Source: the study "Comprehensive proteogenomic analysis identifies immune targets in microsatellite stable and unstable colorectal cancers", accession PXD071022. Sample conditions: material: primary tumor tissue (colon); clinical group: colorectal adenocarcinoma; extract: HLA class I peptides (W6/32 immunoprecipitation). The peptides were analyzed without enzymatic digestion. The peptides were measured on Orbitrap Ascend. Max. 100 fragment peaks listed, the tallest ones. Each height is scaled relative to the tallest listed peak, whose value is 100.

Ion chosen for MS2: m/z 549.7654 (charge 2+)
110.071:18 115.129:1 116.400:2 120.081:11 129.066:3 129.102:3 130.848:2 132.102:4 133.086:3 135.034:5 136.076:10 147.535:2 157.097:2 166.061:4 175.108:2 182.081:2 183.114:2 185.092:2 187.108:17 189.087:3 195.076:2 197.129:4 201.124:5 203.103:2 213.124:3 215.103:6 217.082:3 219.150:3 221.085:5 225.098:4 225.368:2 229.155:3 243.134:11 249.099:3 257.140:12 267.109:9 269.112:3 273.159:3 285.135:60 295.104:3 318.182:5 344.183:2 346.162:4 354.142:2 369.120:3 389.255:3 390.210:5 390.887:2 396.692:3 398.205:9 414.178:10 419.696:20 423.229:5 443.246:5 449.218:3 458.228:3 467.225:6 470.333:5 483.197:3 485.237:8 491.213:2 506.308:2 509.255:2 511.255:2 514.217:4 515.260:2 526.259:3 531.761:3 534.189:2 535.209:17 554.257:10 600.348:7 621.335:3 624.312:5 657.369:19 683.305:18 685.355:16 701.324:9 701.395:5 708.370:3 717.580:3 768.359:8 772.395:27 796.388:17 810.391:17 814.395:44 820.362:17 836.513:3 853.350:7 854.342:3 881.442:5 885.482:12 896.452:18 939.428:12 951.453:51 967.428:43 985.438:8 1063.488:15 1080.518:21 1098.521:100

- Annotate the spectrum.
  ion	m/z
y_1	132.102
y_3	398.205
y_4	485.237
y_6	685.355
y_7	814.395
y_8	951.453
b_2	285.135
b_3	414.178
b_6	701.324
b_7^2	419.696
b_8	967.428
y_2-H2O	243.134
y_4-H2O	467.225
y_7-H2O	796.388
b_4-H2O	483.197
a_2	257.140
a_8	939.428
precursor	1098.521
int(SL-H2O)	183.114
int(ES-CO)	189.087
int(SL)	201.124
int(ES)	217.082
int(SH)	225.098
int(HE-H2O)	249.099
int(HE)	267.109
int(HES)	354.142
immonium H	110.071
immonium F	120.081

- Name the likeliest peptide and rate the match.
  1. FHESLSHEL (0.99)

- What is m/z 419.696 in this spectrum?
  What appears at m/z 419.696 is b_7^2, namely the first 7 residues (FHESLSH), charge 2+.